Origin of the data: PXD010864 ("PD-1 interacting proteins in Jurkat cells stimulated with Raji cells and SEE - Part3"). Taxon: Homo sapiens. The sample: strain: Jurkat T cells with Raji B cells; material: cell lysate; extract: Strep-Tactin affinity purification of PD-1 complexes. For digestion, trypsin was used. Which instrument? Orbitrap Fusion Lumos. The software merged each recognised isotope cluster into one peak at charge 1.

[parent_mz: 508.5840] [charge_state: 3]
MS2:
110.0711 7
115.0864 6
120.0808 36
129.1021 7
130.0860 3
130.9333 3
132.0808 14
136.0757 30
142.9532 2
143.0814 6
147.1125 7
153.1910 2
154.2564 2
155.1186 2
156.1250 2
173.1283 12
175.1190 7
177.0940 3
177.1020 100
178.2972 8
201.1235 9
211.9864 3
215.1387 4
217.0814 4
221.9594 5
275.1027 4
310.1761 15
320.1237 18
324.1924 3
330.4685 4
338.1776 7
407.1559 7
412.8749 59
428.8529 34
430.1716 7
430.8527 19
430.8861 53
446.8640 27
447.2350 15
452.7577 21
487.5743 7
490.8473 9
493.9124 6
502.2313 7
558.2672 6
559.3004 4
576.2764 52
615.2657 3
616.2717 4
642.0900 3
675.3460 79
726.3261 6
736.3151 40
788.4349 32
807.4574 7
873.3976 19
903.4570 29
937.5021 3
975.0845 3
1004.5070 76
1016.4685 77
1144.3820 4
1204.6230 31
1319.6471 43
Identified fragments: 147.1125 = y1, 310.1761 = y2, 447.2350 = y3, 576.2764 = y4, 675.3460 = y5, 338.1776 = y5++, 788.4349 = y6, 903.4570 = y7, 1004.5070 = y8, 559.3004 = y9++, 1204.6230 = y10, 1319.6471 = y11, 320.1237 = b2, 407.1559 = b3, 736.3151 = b6, 129.1021 = y1-H2O, 130.0860 = y1-NH3, 558.2672 = y4-H2O, 502.2313 = b4-H2O, 177.1020 = a1, 173.1283 = internal-SL-CO, 201.1235 = internal-SL, 215.1387 = internal-LT, 217.0814 = internal-TD, 430.1716 = internal-EHY, 110.0711 = imm(H), 120.0808 = imm(F), 136.0757 = imm(Y)
Assignment: [Carbamidomethyl]-FDSLTDLVEHYK - leaning, 80% / FD[Carbamidomethyl]SLTDLVEHYK - doubtful, 5%
These differ only in where the modification sits.
From protein: Tyrosine-protein phosphatase non-receptor type 11 (PTPN11, Q06124)
Organism: Homo sapiens
Measured neutral mass: 1522.730 Da